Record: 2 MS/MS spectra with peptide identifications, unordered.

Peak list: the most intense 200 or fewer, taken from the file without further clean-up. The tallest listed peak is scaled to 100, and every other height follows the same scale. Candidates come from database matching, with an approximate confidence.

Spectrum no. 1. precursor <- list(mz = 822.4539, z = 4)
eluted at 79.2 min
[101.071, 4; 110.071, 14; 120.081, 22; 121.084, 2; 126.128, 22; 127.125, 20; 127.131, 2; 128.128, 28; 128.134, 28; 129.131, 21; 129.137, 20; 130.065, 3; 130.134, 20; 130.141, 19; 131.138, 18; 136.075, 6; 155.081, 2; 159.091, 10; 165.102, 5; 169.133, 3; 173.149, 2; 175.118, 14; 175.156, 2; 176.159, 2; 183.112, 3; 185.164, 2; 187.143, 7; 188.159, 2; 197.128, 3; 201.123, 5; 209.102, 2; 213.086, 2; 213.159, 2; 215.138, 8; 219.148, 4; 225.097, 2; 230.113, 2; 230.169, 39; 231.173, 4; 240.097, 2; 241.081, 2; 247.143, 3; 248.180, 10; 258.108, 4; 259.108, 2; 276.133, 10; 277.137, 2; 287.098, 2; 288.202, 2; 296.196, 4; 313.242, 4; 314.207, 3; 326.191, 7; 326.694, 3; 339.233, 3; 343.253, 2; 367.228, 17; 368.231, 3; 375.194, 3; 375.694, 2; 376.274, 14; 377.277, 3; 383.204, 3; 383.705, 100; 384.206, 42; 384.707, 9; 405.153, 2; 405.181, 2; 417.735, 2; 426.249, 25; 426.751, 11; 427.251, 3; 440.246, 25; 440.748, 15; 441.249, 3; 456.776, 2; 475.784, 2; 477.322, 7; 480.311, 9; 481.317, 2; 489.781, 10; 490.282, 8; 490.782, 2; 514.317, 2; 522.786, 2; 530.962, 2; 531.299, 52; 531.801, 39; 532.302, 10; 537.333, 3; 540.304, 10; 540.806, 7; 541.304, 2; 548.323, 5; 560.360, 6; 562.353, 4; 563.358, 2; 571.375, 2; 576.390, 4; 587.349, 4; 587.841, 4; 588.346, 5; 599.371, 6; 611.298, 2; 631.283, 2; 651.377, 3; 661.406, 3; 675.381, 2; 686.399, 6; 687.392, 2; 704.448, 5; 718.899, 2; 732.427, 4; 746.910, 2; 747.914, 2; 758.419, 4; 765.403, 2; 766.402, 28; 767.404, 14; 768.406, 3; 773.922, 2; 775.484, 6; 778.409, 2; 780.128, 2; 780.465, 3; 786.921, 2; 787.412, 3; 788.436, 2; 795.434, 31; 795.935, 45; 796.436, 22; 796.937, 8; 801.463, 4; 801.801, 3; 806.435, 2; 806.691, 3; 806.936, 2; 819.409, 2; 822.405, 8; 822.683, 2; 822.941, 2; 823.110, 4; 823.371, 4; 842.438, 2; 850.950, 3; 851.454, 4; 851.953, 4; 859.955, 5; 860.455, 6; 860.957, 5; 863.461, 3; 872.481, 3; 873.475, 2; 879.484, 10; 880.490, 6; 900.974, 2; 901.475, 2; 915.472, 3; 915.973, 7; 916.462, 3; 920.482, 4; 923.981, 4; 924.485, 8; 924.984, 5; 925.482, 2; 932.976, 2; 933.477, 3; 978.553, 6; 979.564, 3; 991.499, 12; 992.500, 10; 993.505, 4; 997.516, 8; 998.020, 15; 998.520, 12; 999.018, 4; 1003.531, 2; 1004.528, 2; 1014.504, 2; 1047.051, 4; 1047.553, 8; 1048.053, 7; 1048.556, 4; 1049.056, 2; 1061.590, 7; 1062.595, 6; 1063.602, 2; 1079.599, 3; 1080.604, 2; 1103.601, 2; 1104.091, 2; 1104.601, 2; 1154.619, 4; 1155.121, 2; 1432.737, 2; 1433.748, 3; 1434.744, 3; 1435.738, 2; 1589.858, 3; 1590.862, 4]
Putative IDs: {"(+229.16)-HIGNDIVTIVFQEPGSK(+229.16)PFC(+57.02)PTTIR as its M+2 isotope": 0.98}
Labelled peaks: immonium Q = 101.071 | immonium H = 110.071 | immonium F = 120.081 | immonium F iso1 = 121.084 | tag reporter = 126.128 | tag reporter = 127.125 | tag reporter = 127.131 | tag reporter = 128.128 | tag reporter = 128.134 | tag reporter = 129.131 | tag reporter = 129.137 | tag reporter = 130.134 | tag reporter = 130.141 | tag reporter = 131.138 | int(PG) = 155.081 | y1 = 175.118 | int(VT-H2O) = 183.112 | int(IV-CO) = 185.164 | int(TI-CO) = 187.143 | int(TI-H2O) = 197.128 | int(VT) = 201.123 | int(IV) = 213.159 | int(TI) = 215.138 | int(VF-CO) = 219.148 | int(QE-CO) = 230.113 | cleaved tag = 230.169 | cleaved tag iso1 = 231.173 | int(QE-H2O) = 240.097 | int(VF) = 247.143 | int(QE) = 258.108 | int(FQ) = 276.133 | int(FQ) iso1 = 277.137 | int(GND) = 287.098 | y2 = 288.202 | int(IVT-H2O) = 296.196 | int(IVT) = 314.207 | b4^2 = 326.191 | b4^2 iso1 = 326.694 | a1 = 339.233 | b1 = 367.228 | b1 iso1 = 368.231 | b5-NH3^2 = 375.194 | b5-NH3^2 iso1 = 375.694 | b5^2 = 383.705 | b5^2 iso1 = 384.206 | b5^2 iso2 = 384.707 | b6^2 = 440.246 | b6^2 iso1 = 440.748 | b6^2 iso2 = 441.249 | b2 = 480.311 | b2 iso1 = 481.317 | b7^2 = 489.781 | b7^2 iso1 = 490.282 | b7^2 iso2 = 490.782 | b8-H2O^2 = 531.299 | b8-H2O^2 iso1 = 531.801 | b8-H2O^2 iso2 = 532.302 | b3 = 537.333 | b8^2 = 540.304 | b8^2 iso1 = 540.806 | b8^2 iso2 = 541.304 | y5 = 587.349 | b9-H2O^2 = 587.841 | b9-H2O^2 iso1 = 588.346 | int(PGSK(+229.16)) = 599.371 | b4 = 651.377 | y11^2 = 746.910 | b5 = 766.402 | b5 iso1 = 767.404 | b5 iso2 = 768.406 | y12-NH3^2 = 786.921 | y12^2 = 795.434 | y12^2 iso1 = 795.935 | y12^2 iso2 = 796.436 | y12^2 iso3 = 796.937 | y13-H2O^2 = 850.950 | y13-H2O^2 iso1 = 851.454 | y13-H2O^2 iso2 = 851.953 | y13^2 = 859.955 | y13^2 iso1 = 860.455 | y13^2 iso2 = 860.957 | b6 = 879.484 | b6 iso1 = 880.490 | y14-NH3^2 = 915.472 | y14-NH3^2 iso1 = 915.973 | y14^2 = 923.981 | y14^2 iso1 = 924.485 | y14^2 iso2 = 924.984 | y14^2 iso3 = 925.482 | b7 = 978.553 | b7 iso1 = 979.564 | y8 = 991.499 | y8 iso1 = 992.500 | y8 iso2 = 993.505 | y15^2 = 997.516 | y15^2 iso1 = 998.020 | y15^2 iso2 = 998.520 | y15^2 iso3 = 999.018 | y16^2 = 1047.051 | y16^2 iso1 = 1047.553 | y16^2 iso2 = 1048.053 | y16^2 iso3 = 1048.556 | b8-H2O = 1061.590 | b8-H2O iso1 = 1062.595 | b8-H2O iso2 = 1063.602 | b8 = 1079.599 | b8 iso1 = 1080.604 | y17^2 = 1103.601 | y12 = 1589.858 | y12 iso1 = 1590.862

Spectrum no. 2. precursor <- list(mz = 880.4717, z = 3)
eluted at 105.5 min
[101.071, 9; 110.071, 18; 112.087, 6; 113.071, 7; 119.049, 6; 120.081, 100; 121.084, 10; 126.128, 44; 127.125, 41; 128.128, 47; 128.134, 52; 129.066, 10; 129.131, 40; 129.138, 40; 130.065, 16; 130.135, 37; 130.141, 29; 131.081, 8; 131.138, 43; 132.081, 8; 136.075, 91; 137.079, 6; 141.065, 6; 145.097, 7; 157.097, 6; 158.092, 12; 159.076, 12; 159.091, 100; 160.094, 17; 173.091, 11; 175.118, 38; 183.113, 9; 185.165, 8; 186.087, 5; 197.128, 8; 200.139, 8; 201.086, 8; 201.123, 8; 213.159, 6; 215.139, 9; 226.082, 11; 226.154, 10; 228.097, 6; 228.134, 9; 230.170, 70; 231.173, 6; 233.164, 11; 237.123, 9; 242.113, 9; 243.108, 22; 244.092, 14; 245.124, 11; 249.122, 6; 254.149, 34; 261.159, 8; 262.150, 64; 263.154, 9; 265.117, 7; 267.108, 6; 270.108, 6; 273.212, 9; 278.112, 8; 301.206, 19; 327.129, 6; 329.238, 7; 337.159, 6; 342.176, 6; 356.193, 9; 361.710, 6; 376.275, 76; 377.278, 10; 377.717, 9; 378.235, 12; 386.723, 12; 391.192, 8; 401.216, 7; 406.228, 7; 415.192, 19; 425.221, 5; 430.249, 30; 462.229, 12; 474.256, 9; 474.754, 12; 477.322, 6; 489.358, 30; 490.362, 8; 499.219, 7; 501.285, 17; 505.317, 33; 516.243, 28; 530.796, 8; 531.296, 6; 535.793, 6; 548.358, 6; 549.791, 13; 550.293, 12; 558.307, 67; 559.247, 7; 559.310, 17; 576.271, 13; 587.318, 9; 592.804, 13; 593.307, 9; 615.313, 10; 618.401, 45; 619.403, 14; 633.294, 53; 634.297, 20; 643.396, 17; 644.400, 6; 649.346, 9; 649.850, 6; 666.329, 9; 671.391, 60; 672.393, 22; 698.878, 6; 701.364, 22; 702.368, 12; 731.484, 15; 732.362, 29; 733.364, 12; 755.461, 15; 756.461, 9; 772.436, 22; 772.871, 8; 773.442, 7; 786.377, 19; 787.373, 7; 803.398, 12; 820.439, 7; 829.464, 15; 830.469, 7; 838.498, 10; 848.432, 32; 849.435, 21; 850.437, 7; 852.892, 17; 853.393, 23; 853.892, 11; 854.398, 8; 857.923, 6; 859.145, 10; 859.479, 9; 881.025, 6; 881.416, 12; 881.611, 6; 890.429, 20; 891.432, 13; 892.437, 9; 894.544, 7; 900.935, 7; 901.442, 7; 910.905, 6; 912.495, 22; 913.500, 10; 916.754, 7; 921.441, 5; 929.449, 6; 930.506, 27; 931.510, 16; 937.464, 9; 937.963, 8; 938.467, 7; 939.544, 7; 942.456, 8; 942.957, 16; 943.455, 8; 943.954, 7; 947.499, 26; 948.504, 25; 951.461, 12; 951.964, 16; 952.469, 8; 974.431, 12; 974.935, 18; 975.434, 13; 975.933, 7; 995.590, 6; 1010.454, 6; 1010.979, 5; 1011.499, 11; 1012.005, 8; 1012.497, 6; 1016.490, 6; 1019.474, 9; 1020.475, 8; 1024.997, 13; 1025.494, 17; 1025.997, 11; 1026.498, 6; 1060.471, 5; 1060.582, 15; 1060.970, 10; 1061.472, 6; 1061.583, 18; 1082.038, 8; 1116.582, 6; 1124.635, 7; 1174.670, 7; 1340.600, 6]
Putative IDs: {"(+229.16)-VEENFVILFSDLTM(+15.99)HELK(+229.16) as its M+1 isotope": 0.99}
Labelled peaks: immonium H = 110.071 | immonium F = 120.081 | immonium F iso1 = 121.084 | tag reporter = 126.128 | tag reporter = 127.125 | tag reporter = 128.128 | tag reporter = 128.134 | tag reporter = 129.131 | tag reporter = 129.138 | tag reporter = 130.135 | tag reporter = 130.141 | tag reporter = 131.138 | cleaved tag = 230.170 | cleaved tag iso1 = 231.173 | b1 = 329.238 | y1 = 376.275 | y1 iso1 = 377.278 | y4^2 = 378.235 | y2 = 489.358 | y2 iso1 = 490.362 | b3 = 587.318 | y3 = 618.401 | y3 iso1 = 619.403 | b4 = 701.364 | b4 iso1 = 702.368 | y4 = 755.461 | y4 iso1 = 756.461 | a5 = 820.439 | y5-CH4SO = 838.498 | b5 = 848.432 | b5 iso1 = 849.435 | b5 iso2 = 850.437 | y6-CH4SO = 939.544 | b6 = 947.499 | b6 iso1 = 948.504 | b7 = 1060.582 | b7 iso1 = 1061.583

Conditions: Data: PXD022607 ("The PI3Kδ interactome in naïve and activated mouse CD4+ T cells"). The analysed material came from Mus musculus. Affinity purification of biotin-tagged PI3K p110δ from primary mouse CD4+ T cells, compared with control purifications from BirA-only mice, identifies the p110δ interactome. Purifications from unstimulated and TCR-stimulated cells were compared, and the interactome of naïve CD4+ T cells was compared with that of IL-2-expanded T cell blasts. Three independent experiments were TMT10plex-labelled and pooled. Recorded for this sample: material: CD4+ T cell blasts; extract: streptavidin affinity purification; mixed: p110δ-AviTag vs control pull-down, unstimulated vs TCR-stimulated. Digestion enzyme: trypsin. Acquisition details: instrument Q Exactive Plus, fragmentation HCD.